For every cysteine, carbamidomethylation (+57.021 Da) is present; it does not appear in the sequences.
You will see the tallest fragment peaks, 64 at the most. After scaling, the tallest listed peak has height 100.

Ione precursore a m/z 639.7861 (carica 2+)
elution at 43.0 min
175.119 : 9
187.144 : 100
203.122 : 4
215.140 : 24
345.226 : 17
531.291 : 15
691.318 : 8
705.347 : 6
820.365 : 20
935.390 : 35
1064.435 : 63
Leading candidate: TLEDECGEGLR
Confidence in the match: 0.99
Modifications: only the fixed ones | Formula: C50H83N15O22S | Error: +1.5 ppm | Share of listed intensity explained: 97% | Cleavages seen: 7 of 10 | Source protein: Uncharacterized protein (THAPSDRAFT_23753, B8C6W1) | Order not fixed by the main ion series: T1-L2, G7-E8, G9-L10
Identified fragments:
- y1, 175.119
- y3, 345.226
- y5, 531.291
- y6, 691.318
- y7, 820.365
- y8, 935.390
- y9, 1064.435
- b2, 215.140
- a2, 187.144

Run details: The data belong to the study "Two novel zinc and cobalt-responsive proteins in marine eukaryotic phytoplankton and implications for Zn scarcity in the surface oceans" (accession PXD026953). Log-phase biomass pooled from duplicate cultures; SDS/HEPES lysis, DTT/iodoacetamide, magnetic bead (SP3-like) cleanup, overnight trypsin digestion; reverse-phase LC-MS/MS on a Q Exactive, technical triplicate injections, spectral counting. Protease: trypsin. The experiment used Q Exactive as its mass spectrometer.